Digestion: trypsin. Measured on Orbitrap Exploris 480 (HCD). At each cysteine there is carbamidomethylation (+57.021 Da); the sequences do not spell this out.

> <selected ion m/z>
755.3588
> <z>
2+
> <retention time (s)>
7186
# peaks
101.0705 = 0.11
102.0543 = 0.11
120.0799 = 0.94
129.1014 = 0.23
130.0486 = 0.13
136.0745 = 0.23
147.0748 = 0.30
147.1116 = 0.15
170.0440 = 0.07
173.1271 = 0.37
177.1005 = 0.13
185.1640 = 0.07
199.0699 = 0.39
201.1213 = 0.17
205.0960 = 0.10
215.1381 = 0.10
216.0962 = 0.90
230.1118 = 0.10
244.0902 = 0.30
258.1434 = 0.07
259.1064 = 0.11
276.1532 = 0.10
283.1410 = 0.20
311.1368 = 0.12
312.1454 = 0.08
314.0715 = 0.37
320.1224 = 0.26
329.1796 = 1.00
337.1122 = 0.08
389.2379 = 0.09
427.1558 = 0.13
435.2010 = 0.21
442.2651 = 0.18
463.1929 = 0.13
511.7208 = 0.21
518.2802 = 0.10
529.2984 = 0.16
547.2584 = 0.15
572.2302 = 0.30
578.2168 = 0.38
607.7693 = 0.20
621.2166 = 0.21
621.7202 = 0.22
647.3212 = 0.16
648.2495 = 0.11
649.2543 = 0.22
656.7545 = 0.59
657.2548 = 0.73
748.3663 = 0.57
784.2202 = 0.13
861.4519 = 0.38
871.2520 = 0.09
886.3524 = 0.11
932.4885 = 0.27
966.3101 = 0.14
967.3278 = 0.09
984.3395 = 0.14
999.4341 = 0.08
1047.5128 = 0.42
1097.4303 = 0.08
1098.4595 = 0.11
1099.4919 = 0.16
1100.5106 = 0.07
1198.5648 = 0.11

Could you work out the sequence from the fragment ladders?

The precursor ion at m/z 755.3588 carries charge 2+, so its neutral mass is 1508.703 Da.

y fragments, read from the C-terminus, starting with one water and one proton (19.018):
y1 147.1116: +128.0938 = K
y2 276.1532: +129.0416 = E
y3 389.2379: +113.0847 = L/I
y4 518.2802: +129.0423 = E
y5 647.3212: +129.0410 = E
y6 748.3663: +101.0451 = T
y7 861.4519: +113.0856 = L/I
y8 932.4885: +71.0366 = A
y9 1047.5128: +115.0243 = D
Subtract the last y ion from the whole peptide (MH+): 462.20 = a gap, not read here

b ladder, read from the N-terminal end, beginning with a proton (1.007):
b2 259.1064: +258.0991 = a mass that would fit E + E
b4 463.1929: +204.0865 = tentatively F + G, order unknown
b5 578.2168: +115.0239 = D
b6 649.2543: +71.0375 = A

These singly charged ions give only part of the sequence: [258.0991 Da][204.0865 Da]DALTEELEK. Read L as L or I.

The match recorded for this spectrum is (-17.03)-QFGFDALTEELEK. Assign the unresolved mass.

- (-17.03)-QF: calculated 258.100, observed 258.0991
- GF: calculated 204.090, observed 204.0865
Its calculated mass is 1508.703 Da, and the precursor gives 1508.703.

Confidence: 0.99
Peak labels:
mz,ion
101.0705,imm. Q
102.0543,imm. E
120.0799,imm. F
129.1014,y1-H2O
147.1116,y1
258.1434,y2-H2O
259.1064,b2
276.1532,y2
320.1224,GFD internal
389.2379,y3
435.2010,a4
463.1929,b4
518.2802,y4
578.2168,b5
647.3212,y5
649.2543,b6
748.3663,y6
861.4519,y7
932.4885,y8
1047.5128,y9